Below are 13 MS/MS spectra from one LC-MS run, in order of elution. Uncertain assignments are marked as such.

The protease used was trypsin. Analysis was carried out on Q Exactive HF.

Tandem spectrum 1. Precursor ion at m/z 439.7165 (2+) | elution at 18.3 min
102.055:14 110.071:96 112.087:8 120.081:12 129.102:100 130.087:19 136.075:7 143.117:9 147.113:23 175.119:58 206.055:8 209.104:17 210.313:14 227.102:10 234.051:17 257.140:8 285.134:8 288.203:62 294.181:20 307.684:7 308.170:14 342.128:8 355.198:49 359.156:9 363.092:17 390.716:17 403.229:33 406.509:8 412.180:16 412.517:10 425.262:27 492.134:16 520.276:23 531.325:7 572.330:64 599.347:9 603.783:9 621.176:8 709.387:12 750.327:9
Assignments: y1 +K at 147.113, y2 +F at 294.181, y4 +PE at 520.276, y6 +DD at 750.327, b3 +KDD at 359.156, y1-H2O at 129.102, y1-NH3 at 130.087, b2-NH3 at 227.102, b3-NH3 at 342.128, imm. E at 102.055, imm. F at 120.081
Peptide call: KDDPEFK 0.99
PTMs: none
Intensity explained: 28%
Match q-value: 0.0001
Apparently also in the isolation window: VAHFIHR (2+, m/z 440.25): y1 at 175.119, b3 at 308.170, y3 at 425.262, y4 at 572.330, y5 at 709.387

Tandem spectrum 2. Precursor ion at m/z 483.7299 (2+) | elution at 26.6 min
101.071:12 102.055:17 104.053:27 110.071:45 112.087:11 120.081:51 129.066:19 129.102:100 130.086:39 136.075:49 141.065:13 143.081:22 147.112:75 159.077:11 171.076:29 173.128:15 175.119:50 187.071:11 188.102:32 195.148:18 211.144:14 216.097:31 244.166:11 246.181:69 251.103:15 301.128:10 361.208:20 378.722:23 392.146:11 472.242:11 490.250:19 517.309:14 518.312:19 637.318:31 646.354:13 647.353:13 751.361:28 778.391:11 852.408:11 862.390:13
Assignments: y1 +K at 147.112, y2 +V at 246.181, y3 +D at 361.208, y4 +E at 490.250, y5 +F at 637.318, y6 +N at 751.361, y7 +T at 852.408, b2 +NT at 216.097, y1-H2O at 129.102, y1-NH3 at 130.086, y4-H2O at 472.242, a2 at 188.102, int(FED) at 392.146, imm. E at 102.055, imm. F at 120.081
Peptide call: NTNFEDVK 0.99
PTMs: none
Intensity explained: 53%
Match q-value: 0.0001

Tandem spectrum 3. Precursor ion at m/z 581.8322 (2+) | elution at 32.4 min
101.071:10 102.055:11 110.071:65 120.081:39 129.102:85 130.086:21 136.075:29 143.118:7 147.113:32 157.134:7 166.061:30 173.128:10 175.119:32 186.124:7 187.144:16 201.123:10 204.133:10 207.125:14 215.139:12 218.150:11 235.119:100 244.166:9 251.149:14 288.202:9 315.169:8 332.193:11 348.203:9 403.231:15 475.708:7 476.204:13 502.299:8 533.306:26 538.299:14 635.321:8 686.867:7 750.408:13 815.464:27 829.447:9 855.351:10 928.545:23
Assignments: y1 +K at 147.113, y2 +A at 218.150, y3 +N at 332.193, y4 +A at 403.231, y5 +V at 502.299, y8 +AEL at 815.464, y9 +L at 928.545, y10++ +H at 533.306, b2 +PH at 235.119, b3 +L at 348.203, y1-H2O at 129.102, y1-NH3 at 130.086, y2-NH3 at 201.123, y3-NH3 at 315.169, a2 at 207.125, int(HL) at 251.149, imm. E at 102.055, imm. H at 110.071
Peptide call: PHLAELVANAK 0.99
PTMs: none
Intensity explained: 61%
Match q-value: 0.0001

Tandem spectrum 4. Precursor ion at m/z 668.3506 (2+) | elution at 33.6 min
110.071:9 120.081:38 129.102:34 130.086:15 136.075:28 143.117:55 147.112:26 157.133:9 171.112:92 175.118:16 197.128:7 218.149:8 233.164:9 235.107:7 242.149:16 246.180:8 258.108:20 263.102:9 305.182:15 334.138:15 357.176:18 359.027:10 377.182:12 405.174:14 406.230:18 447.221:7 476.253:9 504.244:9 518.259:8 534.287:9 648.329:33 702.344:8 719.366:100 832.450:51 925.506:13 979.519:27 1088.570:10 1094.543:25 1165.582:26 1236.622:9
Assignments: y1 +K at 147.112, y2 +A at 218.149, y3 +S at 305.182, y4 +T at 406.230, y5 +Q at 534.287, y6 +N at 648.329, y7 +A at 719.366, y8 +I at 832.450, y9 +F at 979.519, y10 +D at 1094.543, y11 +A at 1165.582, y12 +A at 1236.622, b2 +VA at 171.112, b3 +A at 242.149, b4 +D at 357.176, b5 +F at 504.244, y1-H2O at 129.102, y1-NH3 at 130.086, y7-NH3 at 702.344, a2 at 143.117, a5 at 476.253, int(DF-CO) at 235.107, int(AAD) at 258.108, int(DF) at 263.102, int(ADF) at 334.138, int(AADF) at 405.174, int(ADFI) at 447.221, imm. F at 120.081
Peptide call: VAADFIANQTSAK 0.99
PTMs: none
Intensity explained: 84%
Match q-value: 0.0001

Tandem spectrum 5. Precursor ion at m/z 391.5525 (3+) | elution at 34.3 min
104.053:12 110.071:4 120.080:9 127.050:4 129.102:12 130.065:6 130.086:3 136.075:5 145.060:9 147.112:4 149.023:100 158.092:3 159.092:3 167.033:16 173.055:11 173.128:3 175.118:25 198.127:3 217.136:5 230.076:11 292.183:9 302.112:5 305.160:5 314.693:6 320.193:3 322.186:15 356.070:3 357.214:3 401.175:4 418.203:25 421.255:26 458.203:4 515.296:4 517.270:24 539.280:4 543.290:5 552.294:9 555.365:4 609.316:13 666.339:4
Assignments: y1 +R at 175.118, y4 +LDN at 517.270, b3 +IKD at 357.214, b4 +W at 543.290, y1-NH3 at 158.092, a4 at 515.296, imm. W at 159.092
Peptide call: IKDWILDNR 0.98
PTMs: none
Intensity explained: 16%
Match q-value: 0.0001
Apparently also in the isolation window: DGGMVFR (2+, m/z 391.19): b2 at 173.055, b3 at 230.076, y2 at 322.186, y3 at 421.255, y4 at 552.294, y5 at 609.316, y6 at 666.339

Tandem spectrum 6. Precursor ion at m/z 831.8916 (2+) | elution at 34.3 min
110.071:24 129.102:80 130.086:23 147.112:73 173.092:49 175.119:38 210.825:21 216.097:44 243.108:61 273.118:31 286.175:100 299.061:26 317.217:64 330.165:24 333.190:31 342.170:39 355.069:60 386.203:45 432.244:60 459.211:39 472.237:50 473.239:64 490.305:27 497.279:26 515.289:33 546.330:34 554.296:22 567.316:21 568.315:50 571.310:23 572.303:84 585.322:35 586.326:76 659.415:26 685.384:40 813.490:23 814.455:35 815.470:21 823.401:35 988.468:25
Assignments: y1 +K at 147.112, y9 at 988.468, b3 +SGA at 216.097, y1-H2O at 129.102, y1-NH3 at 130.086
Peptide call: SGAMAGTVLNDADNQAK 0.60

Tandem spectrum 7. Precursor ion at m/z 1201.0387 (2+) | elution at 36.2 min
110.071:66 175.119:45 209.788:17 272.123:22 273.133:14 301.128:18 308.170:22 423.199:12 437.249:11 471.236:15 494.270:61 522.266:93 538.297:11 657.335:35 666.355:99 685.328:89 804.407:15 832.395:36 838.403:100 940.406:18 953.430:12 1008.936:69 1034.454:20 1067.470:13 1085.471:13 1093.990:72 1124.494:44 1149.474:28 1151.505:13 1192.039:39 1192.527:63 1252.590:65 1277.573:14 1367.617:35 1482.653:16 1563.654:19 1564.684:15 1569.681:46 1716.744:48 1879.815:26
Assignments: y1 +R at 175.119, y3 +YV at 437.249, y4 +T at 538.297, y5 +Q at 666.355, y7 +GD at 838.403, y8 +D at 953.430, y9 +N at 1067.470, y10 +G at 1124.494, y11 +K at 1252.590, y12 +D at 1367.617, y13 +D at 1482.653, y14 +S at 1569.681, y15 +F at 1716.744, y16 +Y at 1879.815, y16++ at 940.406, y17++ +H at 1008.936, y19++ +GL at 1093.990, y20++ +D at 1151.505, b3 +VDG at 272.123, b5 +LH at 522.266, b6 +Y at 685.328, b7 +F at 832.395, b9 +SD at 1034.454, b10 +D at 1149.474, b11 +K at 1277.573, b14 +GND at 1563.654, y19-NH3++ at 1085.471, a5 at 494.270, a6 at 657.335, a7 at 804.407, precursor-H2O++ at 1192.039, precursor-NH3++ at 1192.527, int(HY-CO) at 273.133, int(HY) at 301.128, int(GLH) at 308.170, int(DGLH) at 423.199, int(GLHY) at 471.236, imm. H at 110.071
Peptide call: VDGLHYFSDDKGNDGDQTYVR 0.99
PTMs: none
Intensity explained: 98%
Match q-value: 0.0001

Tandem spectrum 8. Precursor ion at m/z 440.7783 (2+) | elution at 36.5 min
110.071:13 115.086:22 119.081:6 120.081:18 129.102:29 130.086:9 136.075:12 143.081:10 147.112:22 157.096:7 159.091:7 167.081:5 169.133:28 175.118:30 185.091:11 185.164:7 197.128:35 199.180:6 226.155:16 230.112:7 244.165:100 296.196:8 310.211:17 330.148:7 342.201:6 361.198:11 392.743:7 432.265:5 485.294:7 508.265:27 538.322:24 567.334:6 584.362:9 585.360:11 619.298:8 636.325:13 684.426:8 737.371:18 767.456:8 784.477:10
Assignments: y1 +K at 147.112, y2 +P at 244.165, y5 +LID at 585.360, y6 +V at 684.426, b2 +VP at 197.128, b3 +V at 296.196, y1-H2O at 129.102, y1-NH3 at 130.086, y2-H2O at 226.155, a2 at 169.133, precursor-NH3++ at 432.265, int(PVL) at 310.211, int(LID) at 342.201, int(PVLID) at 538.322
Peptide call: VPVLIDPK 0.99
PTMs: none
Intensity explained: 52%
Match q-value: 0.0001

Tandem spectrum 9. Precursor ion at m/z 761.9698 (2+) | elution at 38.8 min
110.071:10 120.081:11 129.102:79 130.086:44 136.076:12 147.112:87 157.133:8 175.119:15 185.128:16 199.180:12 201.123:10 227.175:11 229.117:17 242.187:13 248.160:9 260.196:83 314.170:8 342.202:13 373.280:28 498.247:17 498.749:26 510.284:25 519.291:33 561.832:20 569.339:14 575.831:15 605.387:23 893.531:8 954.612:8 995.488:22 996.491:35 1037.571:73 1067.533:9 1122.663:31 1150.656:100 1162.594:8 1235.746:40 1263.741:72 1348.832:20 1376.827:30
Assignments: y1 +K at 147.112, y2 +L at 260.196, y3 +I at 373.280, y11++ at 605.387, b2 +IA at 185.128, b3 +E at 314.170, b5 +VR at 569.339, b10 at 1037.571, b10++ at 519.291, b11 +I at 1150.656, b11++ at 575.831, b12 +I at 1263.741, b13 +L at 1376.827, y1-H2O at 129.102, y1-NH3 at 130.086, y2-H2O at 242.187, b10-H2O++ at 510.284, a2 at 157.133, a11 at 1122.663, a12 at 1235.746, a13 at 1348.832, int(II-CO) at 199.180, int(EV-CO) at 201.123, int(II) at 227.175, int(EV) at 229.117
Peptide call: IAEVRPQVSGIILK 0.99
PTMs: none
Intensity explained: 80%
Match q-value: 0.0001

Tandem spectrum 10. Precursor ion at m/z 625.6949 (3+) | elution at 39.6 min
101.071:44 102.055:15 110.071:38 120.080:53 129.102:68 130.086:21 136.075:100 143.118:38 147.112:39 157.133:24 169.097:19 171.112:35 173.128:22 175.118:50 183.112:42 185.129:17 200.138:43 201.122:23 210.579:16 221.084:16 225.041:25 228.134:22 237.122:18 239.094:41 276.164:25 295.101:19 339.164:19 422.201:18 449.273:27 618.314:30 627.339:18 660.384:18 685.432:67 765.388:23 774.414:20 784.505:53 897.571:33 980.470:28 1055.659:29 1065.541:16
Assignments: y1 +K at 147.112, y6 at 685.432, y7 +V at 784.505, y8 +L at 897.571, y10 +GT at 1055.659, y12++ +TY at 660.384, b2 +QV at 228.134, y1-H2O at 129.102, y1-NH3 at 130.086, b3-NH3 at 339.164, a1 at 101.071, a2 at 200.138, imm. Y at 136.075
Peptide call: QVQTVTYGTLVSVRPVK 0.90
PTMs: none
Intensity explained: 44%
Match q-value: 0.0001

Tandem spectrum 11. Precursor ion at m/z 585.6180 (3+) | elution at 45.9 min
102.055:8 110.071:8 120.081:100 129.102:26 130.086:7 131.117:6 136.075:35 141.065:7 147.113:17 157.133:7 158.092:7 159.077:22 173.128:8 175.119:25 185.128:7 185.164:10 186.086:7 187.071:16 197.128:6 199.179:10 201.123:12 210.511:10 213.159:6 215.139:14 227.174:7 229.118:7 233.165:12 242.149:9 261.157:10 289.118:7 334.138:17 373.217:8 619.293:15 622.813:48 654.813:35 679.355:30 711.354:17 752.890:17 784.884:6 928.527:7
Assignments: y1 +R at 175.119, y10++ at 619.293, y11++ +A at 654.813, y12++ +L at 711.354, y13++ +F at 784.884, b2 +DA at 187.071, b3 +F at 334.138, y1-NH3 at 158.092, y11-CH4SO++ at 622.813, y12-CH4SO++ at 679.355, y13-CH4SO++ at 752.890, a2 at 159.077, int(LA-CO) at 157.133, int(SL-CO) at 173.128, int(LA) at 185.128, int(LT-H2O) at 197.128, int(SL) at 201.123, int(LT) at 215.139, int(FL-CO) at 233.165, int(FL) at 261.157, imm. E at 102.055, imm. F at 120.081
Peptide call: DAFLASLTEAEREM[+15.9949]R 0.90
PTMs: oxidation on M14
Intensity explained: 69%
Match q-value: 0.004

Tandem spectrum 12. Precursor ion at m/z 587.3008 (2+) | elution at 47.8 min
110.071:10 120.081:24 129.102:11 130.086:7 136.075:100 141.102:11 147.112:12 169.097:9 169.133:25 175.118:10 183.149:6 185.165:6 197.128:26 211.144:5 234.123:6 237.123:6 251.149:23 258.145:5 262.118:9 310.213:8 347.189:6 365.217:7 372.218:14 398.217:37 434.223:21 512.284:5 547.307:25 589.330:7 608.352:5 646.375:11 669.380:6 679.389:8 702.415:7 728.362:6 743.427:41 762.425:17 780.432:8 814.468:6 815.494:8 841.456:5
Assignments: y1 +K at 147.112, y6 at 728.362, y7 +L at 841.456, b2 +FN at 262.118, y1-H2O at 129.102, y1-NH3 at 130.086, a2 at 234.123, imm. F at 120.081, imm. Y at 136.075
Peptide call: FNALYGDVFK 0.85
PTMs: none
Intensity explained: 32%
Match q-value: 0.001
Apparently also in the isolation window: IHFPLATYAPVISAEK (3+, m/z 586.33): b2 at 251.149, b3 at 398.217, y4 at 434.223, y5 at 547.307, b5 at 608.352, y6 at 646.375, b6 at 679.389, y7 at 743.427, y8 at 814.468

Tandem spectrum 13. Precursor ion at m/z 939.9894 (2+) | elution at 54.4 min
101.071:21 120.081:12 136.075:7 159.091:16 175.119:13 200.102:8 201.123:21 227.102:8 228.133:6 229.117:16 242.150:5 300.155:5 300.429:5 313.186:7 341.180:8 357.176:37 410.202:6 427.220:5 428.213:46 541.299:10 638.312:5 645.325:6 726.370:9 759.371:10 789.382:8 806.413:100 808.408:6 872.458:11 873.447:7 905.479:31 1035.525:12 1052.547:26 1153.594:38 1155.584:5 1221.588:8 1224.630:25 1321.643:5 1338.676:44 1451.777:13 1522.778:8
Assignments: y1 +R at 175.119, y7 at 806.413, y8 +V at 905.479, y9 +F at 1052.547, y10 +T at 1153.594, y11 +A at 1224.630, y12 +N at 1338.676, y14 +AL at 1522.778, b2 +DL at 229.117, b3 +Q at 357.176, b4 +A at 428.213, b5 +L at 541.299, b7 +NA at 726.370, y7-NH3 at 789.382, y9-NH3 at 1035.525, y12-NH3 at 1321.643, b4-H2O at 410.202, b6-NH3 at 638.312, a2 at 201.123, int(QA) at 200.102, int(LN) at 228.133, int(LQ) at 242.150, int(LQA) at 313.186, imm. Q at 101.071, imm. F at 120.081
Peptide call: DLQALNATFVPFSAQTR 0.99
PTMs: none
Intensity explained: 81%
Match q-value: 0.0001